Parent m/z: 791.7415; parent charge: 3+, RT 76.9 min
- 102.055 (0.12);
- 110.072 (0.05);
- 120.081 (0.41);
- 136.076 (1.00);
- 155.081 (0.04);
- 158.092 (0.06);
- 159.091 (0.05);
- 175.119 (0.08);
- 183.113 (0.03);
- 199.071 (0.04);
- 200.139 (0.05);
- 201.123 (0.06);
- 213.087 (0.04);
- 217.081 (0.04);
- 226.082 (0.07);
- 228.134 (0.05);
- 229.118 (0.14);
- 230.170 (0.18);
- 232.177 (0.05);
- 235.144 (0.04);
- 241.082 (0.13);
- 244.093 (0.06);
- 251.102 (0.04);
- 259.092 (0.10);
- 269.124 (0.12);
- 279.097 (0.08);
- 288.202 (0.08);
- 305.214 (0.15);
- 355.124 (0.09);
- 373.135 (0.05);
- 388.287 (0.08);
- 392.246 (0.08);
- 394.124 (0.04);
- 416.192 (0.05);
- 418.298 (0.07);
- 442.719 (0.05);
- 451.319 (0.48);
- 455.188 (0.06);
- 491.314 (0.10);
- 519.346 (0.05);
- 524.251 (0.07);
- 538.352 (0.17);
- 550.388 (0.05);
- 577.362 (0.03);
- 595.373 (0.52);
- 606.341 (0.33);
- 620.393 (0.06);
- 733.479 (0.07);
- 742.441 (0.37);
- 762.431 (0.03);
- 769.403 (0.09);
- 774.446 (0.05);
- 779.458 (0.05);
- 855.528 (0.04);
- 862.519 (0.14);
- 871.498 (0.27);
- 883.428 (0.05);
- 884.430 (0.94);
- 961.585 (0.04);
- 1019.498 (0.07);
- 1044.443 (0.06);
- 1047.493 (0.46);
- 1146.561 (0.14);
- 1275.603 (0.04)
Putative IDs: {"[+304.2071]-SVDYDYVEENLFGSK[+304.2071]": "secure, 99%"}
Modified residues: a TMTpro tag on the N-terminus and a TMTpro tag on K15 | Formula: C95[13C]14H163N19[15N]4O35 | Precursor mass error: -0.3 ppm | Intensity explained: 75% | Protein match: Glutathione S-transferase U16 (GSTU16, Q9XIF8) | Order taken from the database: E9-N10
Identified fragments:
451.319: y1
538.352: y2
595.373: y3
742.441: y4
855.528: y5
392.246: b1
491.314: b2
606.341: b3
769.403: b4
884.430: b5
1047.493: b6
1146.561: b7
1275.603: b8
577.362: y3-H2O
1019.498: a6
200.139: int(NL-CO)
201.123: int(VE-CO)
226.082: int(EN-H2O)
228.134: int(NL)
229.118: int(VE)
241.082: int(EE-H2O)
244.093: int(EN)
251.102: int(DY-CO)
259.092: int(EE)
279.097: int(DY)
355.124: int(EEN-H2O)
373.135: int(EEN)
394.124: int(DYD)
102.055: imm(E)
120.081: imm(F)
136.076: imm(Y)
305.214: intact tag

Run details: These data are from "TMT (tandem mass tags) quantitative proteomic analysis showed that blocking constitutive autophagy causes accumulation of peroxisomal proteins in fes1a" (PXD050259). Sample origin: Arabidopsis thaliana. Nine-day-old seedlings were lysed in SDT buffer, digested with trypsin by FASP, and 100 µg peptides per sample were TMT-labelled. The pooled peptides were fractionated and analysed by LC-MS/MS on a Q Exactive HF. Experimental condition: material: seedlings; medium: MS solid medium. Enzymatic digestion was performed using trypsin. The instrument in this experiment was Q Exactive HF; ions were fragmented by HCD.